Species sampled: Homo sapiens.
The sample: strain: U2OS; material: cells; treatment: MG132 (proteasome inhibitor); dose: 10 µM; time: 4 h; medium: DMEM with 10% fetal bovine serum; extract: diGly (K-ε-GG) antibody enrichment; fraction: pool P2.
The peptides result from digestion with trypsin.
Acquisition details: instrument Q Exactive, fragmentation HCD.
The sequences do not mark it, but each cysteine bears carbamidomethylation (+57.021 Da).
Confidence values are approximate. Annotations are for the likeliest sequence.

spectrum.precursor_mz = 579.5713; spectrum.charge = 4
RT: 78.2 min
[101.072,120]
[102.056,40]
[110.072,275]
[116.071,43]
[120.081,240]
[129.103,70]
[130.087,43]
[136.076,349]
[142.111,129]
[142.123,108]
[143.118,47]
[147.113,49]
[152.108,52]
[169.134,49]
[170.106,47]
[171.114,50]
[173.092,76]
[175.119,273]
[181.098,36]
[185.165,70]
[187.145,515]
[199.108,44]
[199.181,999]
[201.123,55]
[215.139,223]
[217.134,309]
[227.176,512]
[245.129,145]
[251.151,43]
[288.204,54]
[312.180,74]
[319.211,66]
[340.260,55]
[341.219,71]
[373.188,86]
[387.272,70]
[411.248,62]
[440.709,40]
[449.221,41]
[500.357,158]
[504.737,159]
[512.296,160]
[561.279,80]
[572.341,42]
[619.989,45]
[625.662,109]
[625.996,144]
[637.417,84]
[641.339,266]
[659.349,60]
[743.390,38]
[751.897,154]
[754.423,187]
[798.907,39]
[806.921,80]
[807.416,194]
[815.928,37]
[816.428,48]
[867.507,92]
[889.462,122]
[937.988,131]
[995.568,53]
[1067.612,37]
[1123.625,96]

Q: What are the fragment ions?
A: 175.119 = y1; 312.180 = y2; 411.248 = y3; 512.296 = y4; 641.339 = y5; 754.423 = y6; 867.507 = y7; 995.568 = y8; 1123.625 = y10; 751.897 = y14^2+; 815.928 = y15^2+; 889.462 = y16^2+; 937.988 = y17^2+; 625.662 = y17^3+; 227.176 = b2; 340.260 = b3; 743.390 = y14-NH3^2+; 806.921 = y15-H2O^2+; 807.416 = y15-NH3^2+; 199.181 = a2; 171.114 = int TP-CO; 181.098 = int TP-H2O; 187.145 = int LT-CO; 199.108 = int TP; 201.123 = int TV; 215.139 = int LT; 217.134 = int PF-CO; 245.129 = int PF; 373.188 = int PFQ; 101.072 = immonium Q; 102.056 = immonium E; 110.072 = immonium H; 120.081 = immonium F; 625.996 = y17^3+ isotope; 816.428 = y15^2+ isotope

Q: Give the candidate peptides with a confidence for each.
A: LILTPFQGQGHGAQLLETVHR [almost certain]